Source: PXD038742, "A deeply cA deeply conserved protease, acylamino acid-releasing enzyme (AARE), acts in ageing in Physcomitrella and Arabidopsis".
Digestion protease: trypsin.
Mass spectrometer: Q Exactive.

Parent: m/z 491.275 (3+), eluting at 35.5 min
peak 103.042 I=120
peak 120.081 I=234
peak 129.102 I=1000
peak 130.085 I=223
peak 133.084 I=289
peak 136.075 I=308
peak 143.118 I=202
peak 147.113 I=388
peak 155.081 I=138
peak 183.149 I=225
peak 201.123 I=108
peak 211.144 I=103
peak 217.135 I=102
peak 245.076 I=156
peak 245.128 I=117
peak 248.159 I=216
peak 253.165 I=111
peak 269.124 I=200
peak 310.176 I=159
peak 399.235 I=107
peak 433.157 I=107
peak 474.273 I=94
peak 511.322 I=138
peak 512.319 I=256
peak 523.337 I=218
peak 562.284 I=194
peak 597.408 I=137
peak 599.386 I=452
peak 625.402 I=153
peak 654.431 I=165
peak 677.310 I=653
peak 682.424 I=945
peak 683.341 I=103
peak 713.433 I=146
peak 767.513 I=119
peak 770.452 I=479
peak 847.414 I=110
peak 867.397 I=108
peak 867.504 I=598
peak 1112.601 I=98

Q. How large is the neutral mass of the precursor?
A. The value is 1470.803 Da, the product of (m/z − 1.00728) and 3.

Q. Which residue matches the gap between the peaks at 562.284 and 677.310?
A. A residue mass of 115.027, that of aspartate (D), matches the observed gap of 115.026.

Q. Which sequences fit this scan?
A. LRELLGIDESQAK
Match confidence: very high, 99%
Runners-up: none found

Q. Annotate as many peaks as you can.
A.
- y1 +K, 147.11
- y5, 562.28
- y6 +D, 677.31
- y8 +GI, 847.41
- b3 +LRE, 399.24
- b4 +L, 512.32
- b5 +L, 625.40
- b6 +G, 682.42
- y1-H2O, 129.10
- y1-NH3, 130.09
- y2-NH3, 201.12
- b2-NH3, 253.17
- a5, 597.41
- a6, 654.43
Likely interfering peptide: LPGNPITIR, 2+, precursor 490.80. Ions: b2 211.14, y5 599.39, y6 713.43, y7 770.45, y8 867.50